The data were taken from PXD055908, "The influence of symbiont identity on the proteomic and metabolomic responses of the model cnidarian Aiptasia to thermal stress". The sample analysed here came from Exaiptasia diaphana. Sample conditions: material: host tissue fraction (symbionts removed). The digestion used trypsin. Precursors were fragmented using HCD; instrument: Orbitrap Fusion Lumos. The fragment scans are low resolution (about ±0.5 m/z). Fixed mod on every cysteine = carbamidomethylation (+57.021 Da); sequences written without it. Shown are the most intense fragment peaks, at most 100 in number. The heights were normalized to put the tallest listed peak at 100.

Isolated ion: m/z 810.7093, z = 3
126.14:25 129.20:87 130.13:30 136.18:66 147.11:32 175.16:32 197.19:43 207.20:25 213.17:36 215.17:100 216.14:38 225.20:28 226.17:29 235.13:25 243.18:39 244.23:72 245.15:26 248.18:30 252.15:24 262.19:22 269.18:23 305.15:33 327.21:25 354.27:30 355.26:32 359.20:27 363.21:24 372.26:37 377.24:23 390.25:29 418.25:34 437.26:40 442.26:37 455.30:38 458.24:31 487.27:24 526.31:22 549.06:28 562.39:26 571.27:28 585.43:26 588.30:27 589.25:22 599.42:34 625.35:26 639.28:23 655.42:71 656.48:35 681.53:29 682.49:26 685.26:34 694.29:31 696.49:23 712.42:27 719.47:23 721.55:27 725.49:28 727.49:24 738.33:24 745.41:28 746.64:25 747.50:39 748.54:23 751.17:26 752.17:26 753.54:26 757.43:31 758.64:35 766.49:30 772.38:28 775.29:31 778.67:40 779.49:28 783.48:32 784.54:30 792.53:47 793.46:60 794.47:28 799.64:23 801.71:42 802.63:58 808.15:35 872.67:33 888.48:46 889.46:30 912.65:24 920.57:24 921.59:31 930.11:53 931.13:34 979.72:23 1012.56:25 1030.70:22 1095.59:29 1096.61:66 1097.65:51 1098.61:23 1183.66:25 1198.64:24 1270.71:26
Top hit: ELETVDENTESSPSEKPADQPK - 0.99
Calculated mass: 2429.1082 Da
Matched intensity: 30%
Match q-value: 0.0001
Order not fixed by the main ion series: E1-L2, E3-T4, N8-E10, P13-S14, P17-A18, D19-Q20
Interpreted peaks:
y1+ 147.11
a2+ 215.17
b2-H2O+ 225.20
y2-H2O+ or b2-NH3+ 226.17
b2+ 243.18
y2+ 244.23
y3-H2O+ 354.27
y3+ or b3+ 372.26
b4-H2O+ 455.30
y4+ 487.27
y10++ 549.06
y6+ 655.42
y6+ isotope 656.48
y14++ or b14-H2O++ 751.17
y7+ 783.48
y15++ 808.15
y16++ 872.67
b16++ 888.48
y8+ 912.65
y17++ 930.11
y18++ 979.72
y10+ 1096.61
y10+ isotope 1097.65
y11+ 1183.66
y12+ 1270.71